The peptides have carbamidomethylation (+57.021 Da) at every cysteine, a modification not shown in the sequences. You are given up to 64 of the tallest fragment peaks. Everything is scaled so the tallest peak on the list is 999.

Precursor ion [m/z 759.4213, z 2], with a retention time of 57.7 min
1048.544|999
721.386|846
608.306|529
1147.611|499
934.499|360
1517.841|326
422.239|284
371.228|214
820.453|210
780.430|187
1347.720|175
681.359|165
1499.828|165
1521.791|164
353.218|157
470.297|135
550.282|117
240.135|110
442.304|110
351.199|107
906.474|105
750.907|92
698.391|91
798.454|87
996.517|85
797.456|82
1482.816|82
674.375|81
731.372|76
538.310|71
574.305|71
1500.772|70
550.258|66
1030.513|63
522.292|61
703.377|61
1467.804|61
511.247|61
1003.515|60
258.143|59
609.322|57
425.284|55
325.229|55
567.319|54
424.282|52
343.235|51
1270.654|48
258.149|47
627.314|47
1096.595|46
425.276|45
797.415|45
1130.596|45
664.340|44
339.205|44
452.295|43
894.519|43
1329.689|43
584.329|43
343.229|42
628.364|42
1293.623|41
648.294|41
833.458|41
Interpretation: GLSLVNNVLGEAFGK [99%]
PTMs: none; Calculated mass: 1516.8249 Da; Mass error: +2.0 ppm; Cleavages seen: 10 of 14; From protein: M13 family peptidase (D1632_14280, A0A3M7LC85); Position in protein: 365-379; Observed mass: 1516.828 Da; Residues whose order the peaks leave open: G1-L2, G10-E11, F13-K15
Peak labels:
y(3)+ 351.20
y(4)+ 422.24
y(6)+ 608.31
y(7)+ 721.39
y(8)+ 820.45
y(9)+ 934.50
y(10)+ 1048.54
y(11)+ 1147.61
y(11)++ 574.31
y(13)+ 1347.72
y(13)++ 674.38
b(3)+ 258.14
b(4)+ 371.23
b(5)+ 470.30
b(6)+ 584.33
b(7)+ 698.39
b(8)+ 797.46
b(11)+ 1096.60
y(7)-H2O+ 703.38
y(10)-H2O+ 1030.51
y(11)-NH3+ 1130.60
b(3)-H2O+ 240.14
b(4)-H2O+ 353.22
b(5)-H2O+ 452.30
b(6)-NH3+ 567.32
b(7)-NH3+ 681.36
b(8)-NH3+ 780.43
a(4)+ 343.24
a(5)+ 442.30
prec-NH3++ 750.91

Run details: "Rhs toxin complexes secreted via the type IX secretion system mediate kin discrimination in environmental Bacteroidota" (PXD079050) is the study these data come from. The sample material stems from Chryseobacterium nematophagum. Conditions of this sample: material: culture supernatant (secreted proteins); genotype: wild type; time: overnight culture; extract: TCA precipitation. For digestion, trypsin was used. Instrument used: timsTOF HT.